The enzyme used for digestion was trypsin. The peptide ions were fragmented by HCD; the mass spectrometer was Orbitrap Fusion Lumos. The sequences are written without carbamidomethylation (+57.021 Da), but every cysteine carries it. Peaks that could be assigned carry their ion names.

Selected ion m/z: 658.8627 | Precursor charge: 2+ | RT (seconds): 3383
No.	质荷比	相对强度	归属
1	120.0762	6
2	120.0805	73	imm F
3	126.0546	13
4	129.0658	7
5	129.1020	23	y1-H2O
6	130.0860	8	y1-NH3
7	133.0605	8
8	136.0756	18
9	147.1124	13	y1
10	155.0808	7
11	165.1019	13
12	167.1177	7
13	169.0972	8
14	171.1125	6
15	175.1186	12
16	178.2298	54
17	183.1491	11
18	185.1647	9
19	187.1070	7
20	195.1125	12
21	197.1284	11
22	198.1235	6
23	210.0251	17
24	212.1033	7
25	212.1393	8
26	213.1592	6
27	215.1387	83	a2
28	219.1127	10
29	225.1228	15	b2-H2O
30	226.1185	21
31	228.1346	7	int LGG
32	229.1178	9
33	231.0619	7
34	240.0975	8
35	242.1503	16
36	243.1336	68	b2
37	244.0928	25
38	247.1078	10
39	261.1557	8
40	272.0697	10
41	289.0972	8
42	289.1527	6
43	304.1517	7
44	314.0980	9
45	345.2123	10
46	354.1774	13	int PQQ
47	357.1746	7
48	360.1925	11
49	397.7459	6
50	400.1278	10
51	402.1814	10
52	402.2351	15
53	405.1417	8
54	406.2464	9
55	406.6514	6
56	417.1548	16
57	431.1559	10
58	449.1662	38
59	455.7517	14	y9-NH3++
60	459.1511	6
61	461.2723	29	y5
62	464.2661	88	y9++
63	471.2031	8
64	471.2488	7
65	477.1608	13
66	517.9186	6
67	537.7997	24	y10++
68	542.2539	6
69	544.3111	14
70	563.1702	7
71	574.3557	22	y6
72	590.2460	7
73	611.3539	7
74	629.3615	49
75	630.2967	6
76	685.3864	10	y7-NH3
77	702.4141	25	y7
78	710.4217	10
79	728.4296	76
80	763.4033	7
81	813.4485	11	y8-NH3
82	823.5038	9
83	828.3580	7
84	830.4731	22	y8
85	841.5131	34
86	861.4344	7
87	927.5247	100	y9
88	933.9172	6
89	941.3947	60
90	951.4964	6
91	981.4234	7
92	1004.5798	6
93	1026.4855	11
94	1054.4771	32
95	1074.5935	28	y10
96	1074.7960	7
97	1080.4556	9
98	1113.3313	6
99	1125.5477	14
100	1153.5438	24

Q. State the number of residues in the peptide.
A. 12 residues in total.

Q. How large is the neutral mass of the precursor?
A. Using (m/z − 1.00728) × 2, the mass is 1315.711 Da.

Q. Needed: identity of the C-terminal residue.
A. Lysine (K).

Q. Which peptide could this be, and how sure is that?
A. EIFPQQLGGSLK - 0.99

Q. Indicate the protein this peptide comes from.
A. BPTI/Kunitz inhibitor domain-containing protein (A0A8W8I3I8, Magallana gigas), residues 238 to 249; number of other genes with the same peptide: 2.

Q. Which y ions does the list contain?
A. y1, y5, y6, y7, y8, y9 and y10.